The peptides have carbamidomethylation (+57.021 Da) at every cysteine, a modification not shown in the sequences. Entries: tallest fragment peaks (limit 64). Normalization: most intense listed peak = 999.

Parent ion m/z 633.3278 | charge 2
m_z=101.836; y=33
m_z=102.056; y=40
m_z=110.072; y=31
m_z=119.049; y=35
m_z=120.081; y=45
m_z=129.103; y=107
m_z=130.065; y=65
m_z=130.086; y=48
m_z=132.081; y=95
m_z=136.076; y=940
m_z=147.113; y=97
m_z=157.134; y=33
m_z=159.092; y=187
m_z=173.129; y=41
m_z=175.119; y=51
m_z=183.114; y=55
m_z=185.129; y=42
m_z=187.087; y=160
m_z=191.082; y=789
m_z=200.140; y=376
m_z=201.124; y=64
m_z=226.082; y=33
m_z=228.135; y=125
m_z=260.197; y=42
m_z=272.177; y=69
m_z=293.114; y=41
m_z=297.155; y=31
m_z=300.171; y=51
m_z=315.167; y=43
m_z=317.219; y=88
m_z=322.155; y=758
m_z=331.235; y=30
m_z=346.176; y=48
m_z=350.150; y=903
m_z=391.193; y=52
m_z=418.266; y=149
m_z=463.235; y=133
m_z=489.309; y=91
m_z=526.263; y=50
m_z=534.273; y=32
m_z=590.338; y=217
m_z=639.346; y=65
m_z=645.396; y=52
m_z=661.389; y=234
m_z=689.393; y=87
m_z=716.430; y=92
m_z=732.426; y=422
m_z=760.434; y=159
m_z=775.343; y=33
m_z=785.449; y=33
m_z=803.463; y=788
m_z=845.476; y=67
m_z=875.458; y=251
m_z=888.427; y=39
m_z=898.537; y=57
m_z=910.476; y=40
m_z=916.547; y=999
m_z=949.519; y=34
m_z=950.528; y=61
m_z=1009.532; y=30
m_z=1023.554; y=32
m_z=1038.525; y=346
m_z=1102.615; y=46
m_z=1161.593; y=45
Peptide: NLYDAVSNITR
ID confidence: secure
Elemental formula: C54H88N16O19
Monoisotopic mass: 1264.6412 Da
Matched intensity: 24%
Observed mass: 1264.641 Da
Residues the ladder does not order: N1-L2, V6-T10
Peak assignments:
136.076,Imm-Y
175.119,y1
200.140,a2
228.135,b2
297.155,SNI-H2O internal
315.167,SNI internal
391.193,b3
689.393,y6
760.434,y7
875.458,y8
1038.525,y9

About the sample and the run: The digestion used trypsin. How were the ions fragmented? By HCD.